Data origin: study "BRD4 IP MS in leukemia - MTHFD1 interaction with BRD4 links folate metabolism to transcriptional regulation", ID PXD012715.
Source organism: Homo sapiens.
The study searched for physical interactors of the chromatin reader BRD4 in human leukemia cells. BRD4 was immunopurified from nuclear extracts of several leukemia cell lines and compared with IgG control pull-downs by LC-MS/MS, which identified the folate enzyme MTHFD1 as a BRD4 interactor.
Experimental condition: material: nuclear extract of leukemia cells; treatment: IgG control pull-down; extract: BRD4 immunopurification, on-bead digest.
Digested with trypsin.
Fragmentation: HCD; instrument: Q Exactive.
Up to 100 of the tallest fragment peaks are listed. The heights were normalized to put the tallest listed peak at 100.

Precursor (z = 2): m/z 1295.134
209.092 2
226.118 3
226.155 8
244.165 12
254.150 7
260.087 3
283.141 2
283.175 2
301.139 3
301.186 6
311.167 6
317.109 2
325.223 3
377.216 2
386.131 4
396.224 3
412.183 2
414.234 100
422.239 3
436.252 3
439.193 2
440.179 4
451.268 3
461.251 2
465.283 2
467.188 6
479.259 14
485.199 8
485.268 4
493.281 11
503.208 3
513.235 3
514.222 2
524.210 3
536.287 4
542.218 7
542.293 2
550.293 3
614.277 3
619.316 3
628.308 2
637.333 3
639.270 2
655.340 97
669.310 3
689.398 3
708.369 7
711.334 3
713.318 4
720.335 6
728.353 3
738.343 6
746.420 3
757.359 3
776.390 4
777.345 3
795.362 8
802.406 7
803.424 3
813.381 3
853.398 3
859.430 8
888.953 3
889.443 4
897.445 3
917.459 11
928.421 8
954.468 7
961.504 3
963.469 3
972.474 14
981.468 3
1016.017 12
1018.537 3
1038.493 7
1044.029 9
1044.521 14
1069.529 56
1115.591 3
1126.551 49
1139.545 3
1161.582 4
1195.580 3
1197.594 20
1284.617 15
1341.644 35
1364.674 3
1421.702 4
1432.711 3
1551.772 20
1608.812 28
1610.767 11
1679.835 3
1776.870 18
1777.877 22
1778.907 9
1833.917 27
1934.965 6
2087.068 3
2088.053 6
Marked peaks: 244.165 y2, 301.186 y3, 414.234 y4, 485.268 y5, 542.293 y6, 655.340 y7, 802.406 y8, 859.430 y9, 972.474 y10, 1069.529 y11, 1126.551 y12, 1197.594 y13, 1284.617 y14, 1341.644 y15, 1551.772 y17, 776.390 y17^2, 1608.812 y18, 1679.835 y19, 1776.870 y20, 888.953 y20^2, 1833.917 y21, 917.459 y21^2, 2087.068 y24, 1044.029 y24^2, 260.087 b3, 317.109 b4, 503.208 b6, 813.381 b10, 981.468 b12, 1038.493 b13, 226.155 y2-H2O, 283.175 y3-H2O, 396.224 y4-H2O, 386.131 b5-H2O, 485.199 b6-H2O, 542.218 b7-H2O, 639.270 b8-H2O, 738.343 b9-H2O, 795.362 b10-H2O, 226.118 internal-GPA, 254.150 internal-VGP, 283.141 internal-GPAG, 412.183 internal-P(ox)GAP(ox)G, 422.239 internal-PVGPA, 436.252 internal-PAGPI, 479.259 internal-PVGPAG, 1777.877 y20 13C
Proposed peptides:
1. GSDGSVGPVGPAGPIGSAGPP(ox)GFP(ox)GAP(ox)GPK: 90%
Modified residues: oxidation on P21, oxidation on P24 and oxidation on P27
Bonds covered: 22 of 29
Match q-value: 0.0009
Protein match: Collagen alpha-2(I) chain (COL1A2, P08123)
Residues: 235-264
Protein's organism: Homo sapiens
Observed mass: 2588.253 Da
Order not fixed by the main ion series: G1-D3, S5-V6, G7-V9, P14-I15, P29-K30